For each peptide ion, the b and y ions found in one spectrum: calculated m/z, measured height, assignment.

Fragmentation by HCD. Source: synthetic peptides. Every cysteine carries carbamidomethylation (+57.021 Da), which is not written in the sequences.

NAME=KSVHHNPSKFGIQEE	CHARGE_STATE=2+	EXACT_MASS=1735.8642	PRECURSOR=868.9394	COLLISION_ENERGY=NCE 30
mz | I | assignment
148.060 | 166 | y(1)
405.162 | 333 | y(3)
452.262 | 666 | b(4)
575.267 | 166 | y(5)
589.320 | 666 | b(5)
610.320 | 83 | b(11)++
666.862 | 333 | b(12)++
703.363 | 999 | b(6)
711.842 | 250 | y(12)++
730.891 | 833 | b(13)++
761.376 | 83 | y(13)++
795.413 | 749 | b(14)++
804.892 | 333 | y(14)++
850.430 | 83 | y(7)
887.448 | 166 | b(8)
1015.543 | 250 | b(9)
1034.515 | 666 | y(9)
1148.558 | 333 | y(10)
1285.617 | 250 | y(11)
1332.717 | 250 | b(12)
$$$$

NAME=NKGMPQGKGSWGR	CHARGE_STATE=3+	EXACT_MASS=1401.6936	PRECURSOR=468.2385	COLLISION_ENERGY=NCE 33
mz | I | assignment
175.119 | 70 | y(1)
232.140 | 30 | y(2)
243.145 | 40 | b(2)
300.167 | 30 | b(3)
345.688 | 40 | y(6)++
357.174 | 30 | b(7)++
374.198 | 50 | y(7)++
418.220 | 60 | y(3)
431.207 | 90 | b(4)
438.228 | 30 | y(8)++
486.754 | 999 | y(9)++
505.252 | 70 | y(4)
528.260 | 20 | b(5)
552.274 | 140 | y(10)++
562.273 | 549 | y(5)
580.785 | 300 | y(11)++
586.287 | 20 | b(11)++
644.833 | 60 | y(12)++
656.318 | 10 | b(6)
690.368 | 70 | y(6)
713.340 | 10 | b(7)
747.390 | 300 | y(7)
875.448 | 60 | y(8)
972.501 | 140 | y(9)
1103.542 | 20 | y(10)
$$$$

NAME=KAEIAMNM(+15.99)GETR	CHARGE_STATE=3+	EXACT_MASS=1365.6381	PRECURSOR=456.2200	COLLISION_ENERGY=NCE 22
mz | I | assignment
200.139 | 15 | b(2)
276.167 | 235 | y(2)
305.137 | 176 | y(5)++
329.182 | 59 | b(3)
362.158 | 323 | y(6)++
379.697 | 132 | b(7)++
405.209 | 147 | y(3)
427.678 | 162 | y(7)++
442.266 | 191 | b(4)
453.215 | 367 | b(8)++
462.231 | 999 | y(4)
513.303 | 661 | b(5)
519.739 | 15 | y(9)++
609.266 | 250 | y(5)
644.344 | 367 | b(6)
723.309 | 250 | y(6)
758.387 | 294 | b(7)
854.349 | 15 | y(7)
$$$$

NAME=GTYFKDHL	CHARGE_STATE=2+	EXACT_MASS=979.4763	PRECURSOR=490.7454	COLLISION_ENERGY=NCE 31
mz | I | assignment
132.102 | 100 | y(1)
159.076 | 300 | b(2)
269.161 | 330 | y(2)
322.140 | 60 | b(3)
330.179 | 40 | y(5)++
384.188 | 250 | y(3)
411.711 | 969 | y(6)++
425.198 | 380 | b(7)++
462.235 | 330 | y(7)++
512.283 | 509 | y(4)
659.351 | 999 | y(5)
712.330 | 70 | b(6)
822.414 | 649 | y(6)
849.389 | 130 | b(7)
$$$$

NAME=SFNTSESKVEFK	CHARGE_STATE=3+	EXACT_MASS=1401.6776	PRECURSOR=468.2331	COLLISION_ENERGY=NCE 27
mz | I | assignment
147.113 | 70 | y(1)
235.108 | 200 | b(2)
294.181 | 230 | y(2)
369.213 | 50 | y(6)++
423.224 | 40 | y(3)
433.735 | 10 | y(7)++
477.251 | 150 | y(8)++
522.292 | 60 | y(4)
527.774 | 330 | y(9)++
584.796 | 999 | y(10)++
650.387 | 10 | y(5)
658.330 | 100 | y(11)++
737.419 | 80 | y(6)
866.462 | 60 | y(7)
953.494 | 170 | y(8)
1054.542 | 20 | y(9)
$$$$

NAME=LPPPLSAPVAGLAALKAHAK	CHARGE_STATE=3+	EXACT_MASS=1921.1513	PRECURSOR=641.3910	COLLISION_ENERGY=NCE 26
mz | I | assignment
147.113 | 20 | y(1)
211.144 | 210 | b(2)
308.197 | 30 | b(3)
405.250 | 10 | b(4)
426.246 | 20 | y(4)
554.341 | 20 | y(5)
667.425 | 20 | y(6)
702.920 | 20 | y(15)++
738.462 | 20 | y(7)
807.988 | 150 | y(17)++
809.499 | 20 | y(8)
856.515 | 999 | y(18)++
1000.583 | 20 | b(11)
1246.763 | 10 | y(13)
$$$$

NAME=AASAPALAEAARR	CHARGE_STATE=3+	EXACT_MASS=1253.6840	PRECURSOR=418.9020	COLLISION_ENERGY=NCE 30
mz | I | assignment
143.081 | 180 | b(2)
175.119 | 90 | y(1)
230.114 | 70 | b(3)
237.151 | 20 | y(4)++
337.191 | 20 | y(6)++
393.733 | 70 | y(7)++
429.251 | 110 | y(8)++
473.294 | 40 | y(4)
477.778 | 999 | y(9)++
513.296 | 250 | y(10)++
556.812 | 959 | y(11)++
592.331 | 170 | y(12)++
602.337 | 30 | y(5)
673.374 | 40 | y(6)
786.458 | 20 | y(7)
857.495 | 10 | y(8)
954.548 | 10 | y(9)
$$$$

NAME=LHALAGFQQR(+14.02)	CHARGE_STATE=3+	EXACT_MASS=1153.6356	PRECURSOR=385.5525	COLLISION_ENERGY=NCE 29
mz | I | assignment
189.135 | 330 | y(1)
223.130 | 10 | y(3)++
251.150 | 330 | b(2)
282.169 | 10 | b(6)++
296.664 | 10 | y(4)++
317.193 | 689 | y(2)
322.187 | 599 | b(3)
435.271 | 170 | b(4)
445.252 | 999 | y(3)
506.309 | 80 | b(5)
563.330 | 649 | b(6)
592.320 | 100 | y(4)
649.342 | 90 | y(5)
710.398 | 60 | b(7)
720.379 | 20 | y(6)
$$$$

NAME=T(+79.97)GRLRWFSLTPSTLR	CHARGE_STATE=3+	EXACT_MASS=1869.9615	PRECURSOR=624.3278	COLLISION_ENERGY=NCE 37
mz | I | assignment
175.119 | 463 | y(1)
287.171 | 268 | y(5)++
288.203 | 37 | y(2)
337.695 | 37 | y(6)++
389.251 | 37 | y(3)
476.283 | 183 | y(4)
573.336 | 999 | y(5)
674.383 | 280 | y(6)
738.920 | 171 | y(12)++
787.467 | 158 | y(7)
874.499 | 195 | y(8)
1021.568 | 61 | y(9)
1207.647 | 49 | y(10)
$$$$

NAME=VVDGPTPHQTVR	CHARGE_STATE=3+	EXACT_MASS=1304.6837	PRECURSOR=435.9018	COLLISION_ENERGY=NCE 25
mz | I | assignment
175.119 | 30 | y(1)
199.144 | 170 | b(2)
314.171 | 20 | b(3)
320.680 | 10 | y(5)++
369.206 | 150 | y(6)++
375.235 | 20 | y(3)
468.257 | 70 | y(8)++
496.767 | 589 | y(9)++
503.294 | 40 | y(4)
554.281 | 999 | y(10)++
603.815 | 210 | y(11)++
640.353 | 20 | y(5)
737.405 | 220 | y(6)
838.453 | 20 | y(7)
$$$$